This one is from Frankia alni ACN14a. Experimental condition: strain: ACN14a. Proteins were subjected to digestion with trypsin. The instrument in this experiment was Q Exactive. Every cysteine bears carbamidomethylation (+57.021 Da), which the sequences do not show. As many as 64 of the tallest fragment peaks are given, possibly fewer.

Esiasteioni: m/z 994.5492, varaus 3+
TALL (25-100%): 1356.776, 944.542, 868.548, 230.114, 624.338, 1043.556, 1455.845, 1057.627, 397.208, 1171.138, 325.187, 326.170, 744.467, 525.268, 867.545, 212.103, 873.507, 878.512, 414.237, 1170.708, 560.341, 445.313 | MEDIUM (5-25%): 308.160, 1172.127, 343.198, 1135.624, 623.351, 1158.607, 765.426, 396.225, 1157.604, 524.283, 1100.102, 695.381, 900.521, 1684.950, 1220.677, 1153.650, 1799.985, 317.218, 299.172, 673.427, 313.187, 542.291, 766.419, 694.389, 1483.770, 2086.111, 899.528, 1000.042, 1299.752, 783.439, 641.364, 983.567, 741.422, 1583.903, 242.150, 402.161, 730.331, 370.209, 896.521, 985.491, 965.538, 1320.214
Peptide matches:
1. QTIAQVAAISAQDTQVGELIAEAIDKIGK | good
Precursor error: +5.9 ppm
Explained intensity: 82%
Taxon: Frankia alni
Marked peaks: 212.103: b2-H2O, 230.114: b2, 242.150: int VAA, 299.172: int AQV, 313.187: int IAQ, 317.218: y3, 325.187: b3-H2O, 326.170: b3-NH3, 343.198: b3, 370.209: int AQVA, 396.225: b4-H2O, 397.208: b4-NH3, 402.161: int SAQD, 414.237: b4, 445.313: y4, 524.283: b5-H2O, 525.268: b5-NH3, 542.291: b5, 560.341: y5, 623.351: b6-H2O, 624.338: b6-NH3, 641.364: b6, 673.427: y6, 694.389: b7-H2O, 695.381: b7-NH3, 744.467: y7, 765.426: b8-H2O, 766.419: b8-NH3, 783.439: b8, 873.507: y8, 878.512: b9-H2O, 896.521: b9, 944.542: y9, 965.538: b10-H2O, 1000.042: y19(2+), 1043.556: y20(2+), 1057.627: y10, 1100.102: y21(2+), 1135.624: y22(2+), 1170.708: y11, 1171.138: y23(2+), 1220.677: y24(2+), 1299.752: y12, 1320.214: y26(2+), 1356.776: y13, 1455.845: y14, 1583.903: y15, 1684.950: y16, 1799.985: y17, 2086.111: y20